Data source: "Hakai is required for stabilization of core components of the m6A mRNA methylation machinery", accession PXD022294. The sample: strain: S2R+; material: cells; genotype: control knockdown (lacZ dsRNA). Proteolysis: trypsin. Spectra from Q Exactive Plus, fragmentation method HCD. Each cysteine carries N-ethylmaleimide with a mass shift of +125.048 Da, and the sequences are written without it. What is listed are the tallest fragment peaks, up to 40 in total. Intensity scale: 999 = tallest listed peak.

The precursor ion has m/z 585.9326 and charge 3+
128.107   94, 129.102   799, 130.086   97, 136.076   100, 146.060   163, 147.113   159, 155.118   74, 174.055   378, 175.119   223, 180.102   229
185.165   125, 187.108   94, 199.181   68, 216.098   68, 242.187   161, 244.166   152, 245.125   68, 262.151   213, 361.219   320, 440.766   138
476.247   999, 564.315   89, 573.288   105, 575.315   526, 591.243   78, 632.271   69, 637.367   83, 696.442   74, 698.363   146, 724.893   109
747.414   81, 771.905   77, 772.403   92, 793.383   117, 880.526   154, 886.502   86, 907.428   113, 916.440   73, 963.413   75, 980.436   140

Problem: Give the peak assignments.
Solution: 175.119 [y1 +R], 262.151 [y2 +S], 361.219 [y3 +V], 476.247 [y4 +D], 575.315 [y5 +V], 793.383 [y6 +W[+31.9898]], 907.428 [y7 +N], 242.187 [b2 +LK], 573.288 [b5 +TDD], 963.413 [b8 +EM[+15.9949]N], 591.243 [b9++ +W[+31.9898]], 245.125 [y2-NH3], 632.271 [b10-NH3++], 187.108 [VS internal]

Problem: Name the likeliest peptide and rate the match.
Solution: LKTDDEM[+15.9949]NW[+31.9898]VDVSR, probability 90%